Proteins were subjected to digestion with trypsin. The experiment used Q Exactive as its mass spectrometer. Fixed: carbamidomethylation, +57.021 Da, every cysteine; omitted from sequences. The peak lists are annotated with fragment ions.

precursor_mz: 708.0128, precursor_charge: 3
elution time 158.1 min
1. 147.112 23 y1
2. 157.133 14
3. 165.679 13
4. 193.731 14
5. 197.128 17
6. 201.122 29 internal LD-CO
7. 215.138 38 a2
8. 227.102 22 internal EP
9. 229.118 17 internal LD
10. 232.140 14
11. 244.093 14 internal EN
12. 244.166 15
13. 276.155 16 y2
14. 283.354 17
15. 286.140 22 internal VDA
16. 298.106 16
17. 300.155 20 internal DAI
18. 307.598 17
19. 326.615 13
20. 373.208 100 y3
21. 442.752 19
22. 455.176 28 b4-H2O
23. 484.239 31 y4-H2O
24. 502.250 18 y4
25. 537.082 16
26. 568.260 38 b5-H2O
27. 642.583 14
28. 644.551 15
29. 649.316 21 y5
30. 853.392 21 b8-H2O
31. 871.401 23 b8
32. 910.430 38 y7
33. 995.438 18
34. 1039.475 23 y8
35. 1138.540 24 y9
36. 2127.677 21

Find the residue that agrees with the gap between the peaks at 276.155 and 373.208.
Here the gap is 97.053, a match for proline (P) with its residue mass of 97.053.

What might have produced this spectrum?
ELDDLVDAIVENFFEPEK
Confidence: 99%

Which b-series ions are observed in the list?
b8.

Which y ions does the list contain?
y1, y2, y3, y4, y5, y7, y8 and y9.

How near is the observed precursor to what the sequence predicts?
+0.6 ppm, based on a calculated m/z of 708.0124.

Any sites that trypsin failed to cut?
None.